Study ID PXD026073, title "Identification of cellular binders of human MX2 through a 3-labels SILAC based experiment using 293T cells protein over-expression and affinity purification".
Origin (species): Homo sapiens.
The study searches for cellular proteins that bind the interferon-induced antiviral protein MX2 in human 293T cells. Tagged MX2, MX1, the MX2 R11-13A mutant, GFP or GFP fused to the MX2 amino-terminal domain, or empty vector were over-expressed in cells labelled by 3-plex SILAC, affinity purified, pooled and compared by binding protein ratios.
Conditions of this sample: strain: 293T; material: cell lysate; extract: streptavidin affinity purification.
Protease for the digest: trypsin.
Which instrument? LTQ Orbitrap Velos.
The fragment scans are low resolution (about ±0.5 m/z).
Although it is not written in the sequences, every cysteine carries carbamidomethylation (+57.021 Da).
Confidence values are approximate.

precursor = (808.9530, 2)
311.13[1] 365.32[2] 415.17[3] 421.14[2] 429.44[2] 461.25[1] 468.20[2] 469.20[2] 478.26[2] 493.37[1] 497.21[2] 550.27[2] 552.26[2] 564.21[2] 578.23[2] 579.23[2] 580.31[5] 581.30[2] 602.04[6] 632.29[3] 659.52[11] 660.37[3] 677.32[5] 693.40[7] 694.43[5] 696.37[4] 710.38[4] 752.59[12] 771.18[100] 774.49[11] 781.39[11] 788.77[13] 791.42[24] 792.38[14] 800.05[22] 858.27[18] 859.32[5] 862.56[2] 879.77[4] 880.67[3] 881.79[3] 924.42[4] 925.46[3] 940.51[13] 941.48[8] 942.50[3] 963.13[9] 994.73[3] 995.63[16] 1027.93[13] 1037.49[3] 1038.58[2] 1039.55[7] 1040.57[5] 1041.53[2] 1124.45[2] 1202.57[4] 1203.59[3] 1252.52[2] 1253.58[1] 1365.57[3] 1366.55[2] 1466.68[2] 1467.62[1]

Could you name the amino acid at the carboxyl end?
Lysine, i.e. K.

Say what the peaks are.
{"y7-NH3 or b7-H2O": 791.42, "precursor-H2O^2+": 800.05, "y8": 940.51, "y13^2+": 752.59, "a7": 781.39, "y11^2+": 659.52, "y8 isotope": 941.48, "y6": 693.40, "y9": 1039.55, "y10^2+": 602.04, "y9 isotope": 1040.57, "b6": 677.32, "y5": 580.31, "y10": 1202.57, "b8": 924.42, "b9": 1037.49, "y10 isotope": 1203.59, "b4": 415.17, "b12": 1365.57, "b9 isotope": 1038.58, "b12 isotope": 1366.55, "y3": 365.32, "y5 isotope": 581.30, "b5": 578.23, "b13": 1466.68, "b13 isotope": 1467.62, "y4": 493.37}

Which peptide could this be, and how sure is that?
IGEDYVK[+4.0251]DLSQLTK[+4.0251], probability 0.99

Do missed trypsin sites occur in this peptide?
Zero.

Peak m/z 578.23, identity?
m/z 578.23 corresponds to b5, i.e. the first 5 residues (IGEDY), charge 1+.

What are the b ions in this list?
b4, b5, b6, b8, b9, b12 and b13.

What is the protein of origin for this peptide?
Glycogen phosphorylase, liver form (PYGL, P06737), residues 508 to 521.